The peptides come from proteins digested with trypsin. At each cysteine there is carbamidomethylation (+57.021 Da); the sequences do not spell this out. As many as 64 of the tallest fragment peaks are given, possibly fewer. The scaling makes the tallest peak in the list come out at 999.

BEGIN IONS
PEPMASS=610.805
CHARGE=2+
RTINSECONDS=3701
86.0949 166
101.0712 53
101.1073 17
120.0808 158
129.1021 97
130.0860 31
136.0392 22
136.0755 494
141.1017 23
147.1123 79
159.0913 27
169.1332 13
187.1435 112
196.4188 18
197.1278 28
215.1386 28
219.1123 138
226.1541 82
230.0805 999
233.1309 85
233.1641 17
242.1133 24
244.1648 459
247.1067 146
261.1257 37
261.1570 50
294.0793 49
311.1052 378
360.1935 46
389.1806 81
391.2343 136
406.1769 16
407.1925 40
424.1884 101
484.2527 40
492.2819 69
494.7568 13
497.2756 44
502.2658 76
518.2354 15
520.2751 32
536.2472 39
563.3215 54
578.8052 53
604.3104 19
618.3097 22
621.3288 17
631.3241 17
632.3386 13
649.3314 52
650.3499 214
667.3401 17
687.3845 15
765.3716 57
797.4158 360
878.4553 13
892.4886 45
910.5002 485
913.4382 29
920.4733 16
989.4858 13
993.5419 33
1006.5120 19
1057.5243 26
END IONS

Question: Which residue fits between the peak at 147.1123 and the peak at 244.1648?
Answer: They sit 97.0525 apart, and that matches proline (P) (residue mass 97.0528).

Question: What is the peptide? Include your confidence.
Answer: YM[Oxidation]LFSATFPK
P(correct): 99%
Other contenders: none

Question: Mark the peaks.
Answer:
mz,ion
147.1123,y1 +K
244.1648,y2 +P
391.2343,y3 +F
492.2819,y4 +T
563.3215,y5 +A
650.3499,y6 +S
797.4158,y7 +F
910.5002,y8 +L
311.1052,b2 +YM[Oxidation]
424.1884,b3 +L
129.1021,y1-18
130.0860,y1-17
226.1541,y2-18
632.3386,y6-18
892.4886,y8-18
993.5419,y9-64
247.1067,b2-64
360.1935,b3-64
406.1769,b3-18
913.4382,b8-64
578.8052,precursor-64^2
233.1309,M[Oxidation]L-28 internal
261.1257,M[Oxidation]L internal
407.1925,FSAT internal
86.0949,immonium L/I
101.1073,immonium K
120.0808,immonium F
136.0755,immonium Y
Looks chimeric with: TLQIFDLENK (2+), giving b2 215.1386, y2 261.1570, y5 618.3097, y6 765.3716, y7 878.4553, y8 1006.5120